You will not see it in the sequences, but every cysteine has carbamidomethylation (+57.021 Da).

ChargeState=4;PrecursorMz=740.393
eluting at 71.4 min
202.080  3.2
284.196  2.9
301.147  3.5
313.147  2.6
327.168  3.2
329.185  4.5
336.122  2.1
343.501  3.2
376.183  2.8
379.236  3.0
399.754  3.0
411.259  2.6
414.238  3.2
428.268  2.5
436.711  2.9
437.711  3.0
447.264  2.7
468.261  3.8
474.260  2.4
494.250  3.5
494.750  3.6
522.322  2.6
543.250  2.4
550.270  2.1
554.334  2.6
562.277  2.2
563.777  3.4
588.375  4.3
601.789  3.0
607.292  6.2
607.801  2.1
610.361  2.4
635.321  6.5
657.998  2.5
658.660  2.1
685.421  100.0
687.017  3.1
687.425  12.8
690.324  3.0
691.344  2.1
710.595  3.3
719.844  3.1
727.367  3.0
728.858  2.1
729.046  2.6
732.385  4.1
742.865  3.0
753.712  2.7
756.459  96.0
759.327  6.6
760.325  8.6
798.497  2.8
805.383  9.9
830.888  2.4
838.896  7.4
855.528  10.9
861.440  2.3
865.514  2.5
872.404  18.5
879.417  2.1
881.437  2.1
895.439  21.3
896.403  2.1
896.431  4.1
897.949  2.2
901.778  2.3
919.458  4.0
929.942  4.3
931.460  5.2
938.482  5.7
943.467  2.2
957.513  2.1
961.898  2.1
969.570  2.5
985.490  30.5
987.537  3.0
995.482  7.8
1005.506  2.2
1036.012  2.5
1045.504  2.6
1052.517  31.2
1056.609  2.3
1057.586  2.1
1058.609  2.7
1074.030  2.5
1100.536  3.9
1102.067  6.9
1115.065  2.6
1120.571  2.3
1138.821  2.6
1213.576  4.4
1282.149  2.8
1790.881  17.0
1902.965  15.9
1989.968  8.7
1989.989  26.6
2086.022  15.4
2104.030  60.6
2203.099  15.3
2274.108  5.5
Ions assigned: 588.375: y5, 685.421: y6 +P, 756.459: y7 +A, 855.528: y8 +V, 428.268: y8++, 969.570: y9 +N, 1056.609: y10 +S, 987.537: y18++, 543.250: b4, 759.327: b6 +SE, 872.404: b7 +L, 436.711: b7++, 985.490: b8 +I, 550.270: b9++ +N, 1213.576: b10 +N, 607.292: b10++, 728.858: b12++ +KD, 838.896: b14++ +YG, 895.439: b15++ +L, 1902.965: b16 +L, 1989.989: b17 +S, 995.482: b17++, 2104.030: b18 +N, 1052.517: b18++, 2203.099: b19 +V, 1102.067: b19++, 2274.108: b20 +A, 719.844: b12-H2O++, 943.467: b16-NH3++, 2086.022: b18-H2O, 202.080: internal SN, 284.196: internal GLL
Top hit: ERQESELINNKDYGLLSNVAPSQIIK (99%)
Formula: C128H212N36O44
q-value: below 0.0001
Order taken from the database: E1-E4, S5-E6, K11-D12, Y13-G14, S22-K26

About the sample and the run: The sample originates from Flavobacterium johnsoniae. Experimental condition: medium: CYE medium. Proteins were digested with trypsin. These spectra were measured on timsTOF Pro.